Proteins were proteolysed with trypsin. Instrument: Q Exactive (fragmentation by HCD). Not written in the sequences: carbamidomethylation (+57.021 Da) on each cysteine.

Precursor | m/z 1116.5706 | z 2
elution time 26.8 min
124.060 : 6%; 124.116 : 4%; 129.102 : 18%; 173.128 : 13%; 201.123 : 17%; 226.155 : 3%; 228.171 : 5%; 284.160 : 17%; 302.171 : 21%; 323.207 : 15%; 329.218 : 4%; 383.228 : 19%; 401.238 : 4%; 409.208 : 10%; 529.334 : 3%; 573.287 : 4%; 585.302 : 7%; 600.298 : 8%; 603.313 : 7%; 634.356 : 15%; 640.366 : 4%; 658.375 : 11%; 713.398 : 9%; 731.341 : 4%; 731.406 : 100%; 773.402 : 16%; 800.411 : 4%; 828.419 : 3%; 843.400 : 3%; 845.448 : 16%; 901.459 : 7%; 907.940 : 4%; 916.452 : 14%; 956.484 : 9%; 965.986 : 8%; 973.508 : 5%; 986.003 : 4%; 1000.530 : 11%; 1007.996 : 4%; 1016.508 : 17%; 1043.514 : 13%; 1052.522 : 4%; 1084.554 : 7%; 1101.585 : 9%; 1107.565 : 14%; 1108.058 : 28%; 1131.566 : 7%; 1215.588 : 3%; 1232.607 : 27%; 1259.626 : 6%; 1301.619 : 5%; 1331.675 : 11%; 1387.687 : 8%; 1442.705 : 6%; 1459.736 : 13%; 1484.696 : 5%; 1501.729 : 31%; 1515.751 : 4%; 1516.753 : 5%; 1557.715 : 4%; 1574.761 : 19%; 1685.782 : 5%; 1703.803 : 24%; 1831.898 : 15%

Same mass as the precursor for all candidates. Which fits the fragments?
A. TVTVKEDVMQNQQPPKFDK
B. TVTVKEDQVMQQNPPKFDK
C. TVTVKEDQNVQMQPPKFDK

Option B: TVTVKEDQVMQQNPPKFDK.

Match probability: 99%
Identified fragments:
  409.208 y3 +FDK
  634.356 y5 +PK
  731.406 y6 +P
  845.448 y7 +N
  973.508 y8 +Q
  1232.607 y10 +MQ
  1331.675 y11 +V
  1459.736 y12 +Q
  1574.761 y13 +D
  1703.803 y14 +E
  1831.898 y15 +K
  916.452 y15^2+
  965.986 y16^2+ +V
  1016.508 y17^2+ +T
  201.123 b2 +TV
  302.171 b3 +T
  401.238 b4 +V
  529.334 b5 +K
  658.375 b6 +E
  773.402 b7 +D
  901.459 b8 +Q
  1000.530 b9 +V
  1131.566 b10 +M
  1259.626 b11 +Q
  1387.687 b12 +Q
  1501.729 b13 +N
  986.003 b17^2+
  1043.514 b18^2+ +D
  129.102 y1-H2O
  713.398 y6-H2O
  828.419 y7-NH3
  956.484 y8-NH3
  1215.588 y10-NH3
  1442.705 y12-NH3
  1685.782 y14-H2O
  843.400 y14-H2O^2+
  907.940 y15-NH3^2+
  1007.996 y17-NH3^2+
  284.160 b3-H2O
  383.228 b4-H2O
  640.366 b6-H2O
  1484.696 b13-NH3
  173.128 a2
  1107.565 precursor-H2O^2+
  1108.058 precursor-NH3^2+
  226.155 internal PK
  228.171 internal VK
  323.207 internal PPK
  329.218 internal TVK
  585.302 internal PPKFD